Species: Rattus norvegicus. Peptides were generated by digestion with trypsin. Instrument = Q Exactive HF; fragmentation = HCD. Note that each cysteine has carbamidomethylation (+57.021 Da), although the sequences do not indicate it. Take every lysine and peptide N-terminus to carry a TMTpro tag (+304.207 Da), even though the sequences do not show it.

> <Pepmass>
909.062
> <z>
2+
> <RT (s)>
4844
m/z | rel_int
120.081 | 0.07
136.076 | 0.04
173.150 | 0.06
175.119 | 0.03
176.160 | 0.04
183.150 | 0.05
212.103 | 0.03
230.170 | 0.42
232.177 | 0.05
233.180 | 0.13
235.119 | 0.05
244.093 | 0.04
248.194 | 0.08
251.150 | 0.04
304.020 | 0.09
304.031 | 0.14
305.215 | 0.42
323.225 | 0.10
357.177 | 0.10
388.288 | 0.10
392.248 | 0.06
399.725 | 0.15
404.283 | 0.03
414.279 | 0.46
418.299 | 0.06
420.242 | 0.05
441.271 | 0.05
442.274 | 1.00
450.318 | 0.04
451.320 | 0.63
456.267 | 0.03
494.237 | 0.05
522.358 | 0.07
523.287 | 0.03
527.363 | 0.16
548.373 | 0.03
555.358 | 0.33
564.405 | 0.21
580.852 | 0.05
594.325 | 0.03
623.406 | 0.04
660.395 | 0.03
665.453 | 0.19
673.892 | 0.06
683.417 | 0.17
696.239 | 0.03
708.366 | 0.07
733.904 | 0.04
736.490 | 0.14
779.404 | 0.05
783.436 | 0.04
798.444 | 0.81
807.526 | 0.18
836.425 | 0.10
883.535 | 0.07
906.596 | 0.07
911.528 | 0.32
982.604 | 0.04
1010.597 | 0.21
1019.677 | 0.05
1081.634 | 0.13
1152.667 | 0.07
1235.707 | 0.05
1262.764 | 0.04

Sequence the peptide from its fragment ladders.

The precursor is at m/z 909.062, its charge is 2+, and its neutral mass is 1816.109 Da.

From the C-terminus, the y series, with water plus one proton (19.018) as its origin:
y1 451.320: +432.302 = K(+304.21)
y2 564.405: +113.085 = L/I
y3 665.453: +101.048 = T
y4 736.490: +71.037 = A
y5 807.526: +71.036 = A
y6 906.596: +99.070 = V
y7 1019.677: +113.081 = L/I
y9 1262.764: +243.087 = possibly D + Q, or E + N, or G + W
Beyond the last y ion, up to the whole peptide (MH+): 554.35 = possibly H + L/I, after taking off the terminal +304.21

Beginning at a proton (1.007), read the b ions from the N-terminus:
b1 442.274: +441.267 = H with the terminal +304.21
b2 555.358: +113.084 = L/I
b3 683.417: +128.059 = Q
b4 798.444: +115.027 = D
b5 911.528: +113.084 = L/I
b6 1010.597: +99.069 = V
b7 1081.634: +71.037 = A
b8 1152.667: +71.033 = A
The gap from the last b ion to the whole peptide (MH+, less water) is 646.44, which corresponds to a gap, left open

Matched peptide: HIQDIVAATLK. Calculated mass: 1816.107 Da. Telling L from I takes more than these masses.

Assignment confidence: 99%
Matched peaks: int. QD = 244.093; whole tag = 305.215; int. IQD = 357.177; a1 = 414.279; b1 = 442.274; y1 = 451.320; b5++ = 456.267; a2 = 527.363; b2 = 555.358; y2 = 564.405; y3 = 665.453; b3 = 683.417; y4 = 736.490; b4 = 798.444; y5 = 807.526; a5 = 883.535; y6 = 906.596; b5 = 911.528; a6 = 982.604; b6 = 1010.597; y7 = 1019.677; b7 = 1081.634; b8 = 1152.667; b9-H2O = 1235.707; y9 = 1262.764